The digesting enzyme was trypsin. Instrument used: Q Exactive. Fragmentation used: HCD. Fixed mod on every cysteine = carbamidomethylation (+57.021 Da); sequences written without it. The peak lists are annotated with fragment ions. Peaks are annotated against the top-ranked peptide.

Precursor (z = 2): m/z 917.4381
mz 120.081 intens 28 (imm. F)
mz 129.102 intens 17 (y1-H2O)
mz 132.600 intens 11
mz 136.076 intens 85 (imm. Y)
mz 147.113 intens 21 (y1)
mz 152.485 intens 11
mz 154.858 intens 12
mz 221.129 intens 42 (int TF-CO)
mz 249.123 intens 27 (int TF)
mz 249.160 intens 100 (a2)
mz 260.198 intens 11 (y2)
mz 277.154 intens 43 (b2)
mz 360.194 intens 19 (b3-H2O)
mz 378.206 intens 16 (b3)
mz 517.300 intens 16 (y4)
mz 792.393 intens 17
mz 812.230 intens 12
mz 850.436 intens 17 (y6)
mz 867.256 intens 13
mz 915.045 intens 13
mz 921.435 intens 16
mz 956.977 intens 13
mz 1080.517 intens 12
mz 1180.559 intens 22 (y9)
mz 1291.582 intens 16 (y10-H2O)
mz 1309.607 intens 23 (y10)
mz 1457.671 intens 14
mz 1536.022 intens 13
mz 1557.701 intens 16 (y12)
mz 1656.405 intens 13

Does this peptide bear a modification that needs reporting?
No, nothing to report.

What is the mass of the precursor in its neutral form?
The calculation (m/z − 1.00728) × 2 returns 1832.862 Da.

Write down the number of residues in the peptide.
Peptide length = 14 residues.

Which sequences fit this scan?
- LYTFETNDFWEQIK (99%)

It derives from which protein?
Nucleotidyl transferase domain-containing protein (LOC112285935, A9RGJ6), residues 260 to 273; it is shared, with other genes numbering 1.